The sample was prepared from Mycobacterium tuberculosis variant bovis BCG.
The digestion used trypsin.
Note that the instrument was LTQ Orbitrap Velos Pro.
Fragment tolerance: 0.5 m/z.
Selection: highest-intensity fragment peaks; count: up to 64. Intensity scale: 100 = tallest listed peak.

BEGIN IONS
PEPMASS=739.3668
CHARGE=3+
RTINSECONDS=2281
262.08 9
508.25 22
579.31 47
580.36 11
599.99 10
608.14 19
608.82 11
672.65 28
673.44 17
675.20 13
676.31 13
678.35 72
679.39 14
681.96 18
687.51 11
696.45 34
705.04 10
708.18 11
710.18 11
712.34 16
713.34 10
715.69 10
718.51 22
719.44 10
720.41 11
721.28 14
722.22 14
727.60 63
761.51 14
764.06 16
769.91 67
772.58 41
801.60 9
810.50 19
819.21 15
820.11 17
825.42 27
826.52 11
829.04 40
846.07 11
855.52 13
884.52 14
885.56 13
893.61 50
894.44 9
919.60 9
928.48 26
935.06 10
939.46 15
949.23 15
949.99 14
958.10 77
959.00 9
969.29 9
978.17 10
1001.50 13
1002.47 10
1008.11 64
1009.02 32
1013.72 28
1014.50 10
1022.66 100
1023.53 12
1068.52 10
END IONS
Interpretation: ATEEQ(deam)LKTVM(ox)ENFVAFVDK - secure, 98%
Calculated monoisotopic mass: 2215.0719 Da; Protein: Albumin (ALB, P02769); Protein positions: 562-580; Organism: Bos taurus; Stretches of unproven order: A1-T2, K7-V9, D18-K19
Peak assignments: y2 = 262.08; y4 = 508.25; y5 = 579.31; y6 = 678.35; y7 = 825.42; y8 = 939.46; y9 = 1068.52; y13++ = 772.58; y14++ = 829.04; y15++ = 893.61; y16++ = 958.10; y17++ = 1022.66; b9 = 1001.50; b12++ = 696.45; b13++ = 769.91; b16++ = 928.48; b17++ = 978.17; b14-H2O++ = 810.50; b15-H2O++ = 846.07; b16-H2O++ = 919.60; y5 iso1 = 580.36; y6 iso1 = 679.39; y7 iso1 = 826.52; b9 iso1 = 1002.47